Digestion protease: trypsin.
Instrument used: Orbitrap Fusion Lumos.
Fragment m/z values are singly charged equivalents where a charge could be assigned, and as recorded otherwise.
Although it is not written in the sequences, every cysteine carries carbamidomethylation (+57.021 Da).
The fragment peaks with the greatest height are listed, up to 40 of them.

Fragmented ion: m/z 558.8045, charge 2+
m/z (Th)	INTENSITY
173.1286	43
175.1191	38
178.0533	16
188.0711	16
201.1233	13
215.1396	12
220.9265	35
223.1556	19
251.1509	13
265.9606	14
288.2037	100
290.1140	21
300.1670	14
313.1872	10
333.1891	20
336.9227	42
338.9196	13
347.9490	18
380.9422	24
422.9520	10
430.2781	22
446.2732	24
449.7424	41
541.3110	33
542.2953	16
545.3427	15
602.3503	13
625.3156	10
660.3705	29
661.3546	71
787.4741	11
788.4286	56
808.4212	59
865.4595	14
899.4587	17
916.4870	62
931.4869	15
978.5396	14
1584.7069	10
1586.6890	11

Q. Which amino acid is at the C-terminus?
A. Residue: arginine (R).

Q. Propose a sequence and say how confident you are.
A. SIQQDVLGTR (99%)

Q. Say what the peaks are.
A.
173.13  a2
175.12  y1
201.12  b2
333.19  y3
446.27  y4
449.74  y8-H2O(2+)
545.34  y5
660.37  y6
788.43  y7
899.46  y8-NH3
916.49  y8